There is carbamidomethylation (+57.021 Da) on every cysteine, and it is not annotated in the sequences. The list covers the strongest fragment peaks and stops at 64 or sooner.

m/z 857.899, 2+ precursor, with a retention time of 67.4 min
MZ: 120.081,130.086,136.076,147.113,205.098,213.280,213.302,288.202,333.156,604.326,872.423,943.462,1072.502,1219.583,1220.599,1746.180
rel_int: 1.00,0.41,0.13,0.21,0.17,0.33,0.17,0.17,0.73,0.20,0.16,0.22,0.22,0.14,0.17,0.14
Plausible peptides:
* FGQYFEAHMGAESIK - 0.99
Mods: none | Molecular formula: C78H111N19O23S | Calculated monoisotopic mass: 1713.7821 Da | Intensity explained: 78% | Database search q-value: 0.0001 | Measured neutral mass: 1713.783 Da | Residues whose order the peaks leave open: F1-G2, H8-M9, G10-I14
Matched peaks: 147.113 = y1; 604.326 = y6; 872.423 = y8; 943.462 = y9; 1072.502 = y10; 1219.583 = y11; 205.098 = b2; 333.156 = b3; 130.086 = y1-NH3; 120.081 = immonium F; 136.076 = immonium Y

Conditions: The biological material was derived from Microbacterium sp. LEw-1055. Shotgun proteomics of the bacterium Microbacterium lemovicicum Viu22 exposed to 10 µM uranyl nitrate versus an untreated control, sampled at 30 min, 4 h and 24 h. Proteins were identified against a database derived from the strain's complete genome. Proteins separated by SDS-PAGE, bands sliced and digested with trypsin; peptides analysed by nanoLC-MS/MS on a Q Exactive HF with a 180-min gradient. Sample conditions: strain: Viu22. The protein sample was treated with trypsin for digestion. Mass spectrometer: Q Exactive HF.